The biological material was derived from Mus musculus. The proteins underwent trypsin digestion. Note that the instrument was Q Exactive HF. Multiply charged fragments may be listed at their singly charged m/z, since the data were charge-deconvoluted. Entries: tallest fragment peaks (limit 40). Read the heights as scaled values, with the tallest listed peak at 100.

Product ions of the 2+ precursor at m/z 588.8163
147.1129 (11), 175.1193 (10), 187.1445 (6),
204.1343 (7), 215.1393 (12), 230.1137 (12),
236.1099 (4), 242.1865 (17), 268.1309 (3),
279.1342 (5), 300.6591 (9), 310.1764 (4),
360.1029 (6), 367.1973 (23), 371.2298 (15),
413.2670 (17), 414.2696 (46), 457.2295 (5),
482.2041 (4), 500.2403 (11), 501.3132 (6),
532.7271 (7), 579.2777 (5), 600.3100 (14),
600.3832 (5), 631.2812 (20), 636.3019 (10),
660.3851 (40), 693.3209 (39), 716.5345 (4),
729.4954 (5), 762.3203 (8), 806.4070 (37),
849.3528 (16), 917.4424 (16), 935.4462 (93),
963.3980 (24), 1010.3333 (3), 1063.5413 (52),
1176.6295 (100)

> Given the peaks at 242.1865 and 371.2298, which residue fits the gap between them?
The distance between the peaks is 129.0433, which fits the residue mass of glutamate (E), 129.0426.

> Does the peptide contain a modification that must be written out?
No, there is none to report.

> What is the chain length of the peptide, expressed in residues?
11 residues.

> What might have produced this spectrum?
{"IKELGGPDYGK": "99%"}

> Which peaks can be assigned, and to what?
147.1129 y1 +K
204.1343 y2 +G
367.1973 y3 +Y
579.2777 y5 +PD
636.3019 y6 +G
693.3209 y7 +G
806.4070 y8 +L
935.4462 y9 +E
1063.5413 y10 +K
242.1865 b2 +IK
371.2298 b3 +E
917.4424 y9-H2O
1176.6295 precursor

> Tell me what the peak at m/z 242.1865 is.
The ion b2 gives the peak at m/z 242.1865; it corresponds to the first 2 residues (IK), charge 1+.

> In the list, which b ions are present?
b2 and b3.

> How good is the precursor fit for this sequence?
Error in ppm: -0.5 (calculated m/z 588.8166).